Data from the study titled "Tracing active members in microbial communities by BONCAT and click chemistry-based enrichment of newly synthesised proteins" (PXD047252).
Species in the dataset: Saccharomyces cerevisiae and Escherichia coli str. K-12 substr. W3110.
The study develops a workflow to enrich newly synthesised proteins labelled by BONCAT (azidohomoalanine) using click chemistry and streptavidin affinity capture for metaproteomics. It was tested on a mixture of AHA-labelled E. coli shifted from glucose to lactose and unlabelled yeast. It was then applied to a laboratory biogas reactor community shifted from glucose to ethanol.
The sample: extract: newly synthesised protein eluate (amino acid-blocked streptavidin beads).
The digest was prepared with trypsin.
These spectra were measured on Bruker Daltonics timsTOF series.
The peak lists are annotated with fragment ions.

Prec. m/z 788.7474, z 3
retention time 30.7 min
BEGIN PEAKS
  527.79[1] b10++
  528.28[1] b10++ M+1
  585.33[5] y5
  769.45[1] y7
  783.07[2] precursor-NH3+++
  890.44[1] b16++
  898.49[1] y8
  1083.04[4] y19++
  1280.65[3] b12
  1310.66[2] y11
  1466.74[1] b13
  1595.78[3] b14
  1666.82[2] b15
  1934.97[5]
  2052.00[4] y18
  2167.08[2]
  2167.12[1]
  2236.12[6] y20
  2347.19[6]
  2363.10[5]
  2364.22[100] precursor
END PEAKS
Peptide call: KAIDAAERAQPEWEALPAIER
Probability: 90%
Modified residues: none | Molecular formula: C104H166N30O33 | Precursor error: -1.3 ppm | Share of listed intensity explained: 88% | Cleavages seen: 9 of 20 | From protein: Lactaldehyde dehydrogenase (aldA, P25553) | Protein positions: 48-68 | Taxon: Escherichia coli | Measured neutral mass: 2363.220 Da